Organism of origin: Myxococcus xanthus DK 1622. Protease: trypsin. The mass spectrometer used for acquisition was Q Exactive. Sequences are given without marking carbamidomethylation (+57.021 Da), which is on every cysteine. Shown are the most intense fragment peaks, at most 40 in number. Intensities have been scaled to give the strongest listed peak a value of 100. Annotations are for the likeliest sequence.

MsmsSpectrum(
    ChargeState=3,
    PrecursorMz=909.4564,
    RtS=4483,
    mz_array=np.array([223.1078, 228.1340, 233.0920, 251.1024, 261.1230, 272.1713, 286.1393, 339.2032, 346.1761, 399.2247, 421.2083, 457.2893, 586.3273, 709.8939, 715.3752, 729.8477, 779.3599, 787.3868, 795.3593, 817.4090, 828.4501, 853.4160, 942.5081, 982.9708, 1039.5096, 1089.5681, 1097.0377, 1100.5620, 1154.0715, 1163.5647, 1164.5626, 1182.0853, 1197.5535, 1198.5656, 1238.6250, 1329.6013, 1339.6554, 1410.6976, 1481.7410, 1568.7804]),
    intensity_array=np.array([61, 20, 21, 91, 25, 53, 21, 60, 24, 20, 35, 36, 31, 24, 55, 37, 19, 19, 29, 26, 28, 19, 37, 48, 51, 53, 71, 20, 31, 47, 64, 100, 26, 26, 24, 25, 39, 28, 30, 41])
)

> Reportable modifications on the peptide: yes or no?
Modifications to report: none.

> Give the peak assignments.
272.1713 -> y2, 457.2893 -> y4, 586.3273 -> y5, 715.3752 -> y6, 828.4501 -> y7, 942.5081 -> y8, 1089.5681 -> y9, 1339.6554 -> y11, 1410.6976 -> y12, 1481.7410 -> y13, 1568.7804 -> y14, 853.4160 -> y15(2+), 982.9708 -> y18(2+), 1039.5096 -> y19(2+), 1097.0377 -> y20(2+), 1182.0853 -> y22(2+), 1238.6250 -> y23(2+), 251.1024 -> b2, 421.2083 -> b4, 233.0920 -> b2-H2O, 346.1761 -> b3-H2O, 223.1078 -> a2, 228.1340 -> internal NL, 286.1393 -> internal GID, 399.2247 -> internal IGID

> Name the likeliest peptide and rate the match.
YSIGIDLGTTHSAASYFNLEEGKPR
Probability: 99%

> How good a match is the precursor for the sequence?
The computed m/z is 909.4522; the error is therefore +4.6 ppm.